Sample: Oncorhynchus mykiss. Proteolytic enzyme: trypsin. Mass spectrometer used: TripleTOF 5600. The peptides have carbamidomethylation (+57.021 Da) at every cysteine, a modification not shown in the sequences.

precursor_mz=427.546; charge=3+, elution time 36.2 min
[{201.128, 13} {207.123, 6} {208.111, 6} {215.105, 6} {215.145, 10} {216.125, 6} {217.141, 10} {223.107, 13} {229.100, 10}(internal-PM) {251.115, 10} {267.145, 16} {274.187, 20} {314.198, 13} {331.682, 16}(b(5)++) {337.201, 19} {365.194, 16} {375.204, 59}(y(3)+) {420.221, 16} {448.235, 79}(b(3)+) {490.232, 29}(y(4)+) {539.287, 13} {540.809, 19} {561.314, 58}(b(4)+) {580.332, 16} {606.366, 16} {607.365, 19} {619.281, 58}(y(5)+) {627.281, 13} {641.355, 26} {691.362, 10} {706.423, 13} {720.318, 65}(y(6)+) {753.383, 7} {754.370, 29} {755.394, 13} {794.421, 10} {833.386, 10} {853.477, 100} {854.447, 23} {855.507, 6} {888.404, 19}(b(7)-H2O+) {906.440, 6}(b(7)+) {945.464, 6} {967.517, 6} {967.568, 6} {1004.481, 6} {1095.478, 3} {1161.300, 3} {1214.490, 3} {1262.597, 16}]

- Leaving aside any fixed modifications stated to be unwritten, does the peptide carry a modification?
  The answer is no.

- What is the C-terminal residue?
  K = lysine.

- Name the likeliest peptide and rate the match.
  RYQLTEDPMK
Confidence in the match: 99%
Also possible: n/a

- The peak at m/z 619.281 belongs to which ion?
  The annotation at m/z 619.281 is y(5)+, which stands for the last 5 residues (EDPMK), charge 1+.

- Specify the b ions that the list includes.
  b3, b4, b5 and b7.

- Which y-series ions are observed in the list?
  y3, y4, y5 and y6.